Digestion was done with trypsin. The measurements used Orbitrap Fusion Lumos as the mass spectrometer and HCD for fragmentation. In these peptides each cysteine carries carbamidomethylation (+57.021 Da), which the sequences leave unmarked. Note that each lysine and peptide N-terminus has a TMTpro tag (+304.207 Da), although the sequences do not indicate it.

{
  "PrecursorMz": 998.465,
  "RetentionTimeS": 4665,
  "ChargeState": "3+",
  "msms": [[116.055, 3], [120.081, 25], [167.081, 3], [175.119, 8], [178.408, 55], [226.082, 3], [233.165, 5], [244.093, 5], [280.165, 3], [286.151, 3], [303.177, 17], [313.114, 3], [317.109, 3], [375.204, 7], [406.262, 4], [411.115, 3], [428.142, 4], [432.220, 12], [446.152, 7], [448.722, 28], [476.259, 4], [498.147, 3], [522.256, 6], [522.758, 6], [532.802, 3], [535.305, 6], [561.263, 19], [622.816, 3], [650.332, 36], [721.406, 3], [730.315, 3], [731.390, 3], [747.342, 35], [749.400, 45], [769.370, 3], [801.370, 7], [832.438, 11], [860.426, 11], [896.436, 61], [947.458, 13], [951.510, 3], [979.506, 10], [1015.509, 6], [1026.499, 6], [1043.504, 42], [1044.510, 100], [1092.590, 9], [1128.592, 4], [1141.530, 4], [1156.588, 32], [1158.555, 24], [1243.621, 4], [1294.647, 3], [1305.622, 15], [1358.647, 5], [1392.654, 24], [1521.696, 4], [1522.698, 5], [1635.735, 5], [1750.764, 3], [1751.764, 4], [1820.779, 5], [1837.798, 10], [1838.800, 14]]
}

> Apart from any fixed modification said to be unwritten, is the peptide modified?
Yes. Reportable: oxidation on M5.

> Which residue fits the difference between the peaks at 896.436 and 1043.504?
Gap: 147.068 | Match: phenylalanine (F) | Residue mass: 147.068

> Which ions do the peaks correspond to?
y(1) +R	175.119
y(2) +Q	303.177
y(3) +E	432.220
y(4) +E	561.263
y(5) +W	747.342
y(6) +L	860.426
y(7) +S	947.458
y(8) +P	1044.510
y(8)++	522.758
y(9) +N	1158.555
y(10) +F	1305.622
y(11) +S	1392.654
y(12) +E	1521.696
y(13) +N	1635.735
y(14) +D	1750.764
y(15) +S	1837.798
b(1) +T	406.262
b(2) +E	535.305
b(3) +D	650.332
b(4) +V	749.400
b(5) +M(ox)	896.436
b(6) +F	1043.504
b(7) +I	1156.588
b(8) +S	1243.621
b(9) +D	1358.647
y(2)-NH3	286.151
y(5)-NH3	730.315
y(8)-H2O	1026.499
y(9)-NH3	1141.530
y(15)-NH3	1820.779
b(4)-H2O	731.390
b(5)-CH4SO	832.438
b(6)-CH4SO	979.506
b(7)-CH4SO	1092.590
b(9)-CH4SO	1294.647
a(4)	721.406
a(6)	1015.509
a(7)	1128.592
int(NE-H2O)	226.082
int(NE)	244.093
int(SDN)	317.109
int(SDNE)	446.152
F immonium	120.081
y(12) M+1	1522.698
y(14) M+1	1751.764
y(15) M+1	1838.800

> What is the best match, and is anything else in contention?
TEDVM(ox)FISDNESFNPSLWEEQR
Conf.: secure

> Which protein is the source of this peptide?
Erbin (ERBIN, Q96RT1), residues 433 to 454.

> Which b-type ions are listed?
b1, b2, b3, b4, b5, b6, b7, b8 and b9.

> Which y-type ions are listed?
y1, y2, y3, y4, y5, y6, y7, y8, y9, y10, y11, y12, y13, y14 and y15.

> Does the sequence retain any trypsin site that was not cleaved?
The peptide contains none.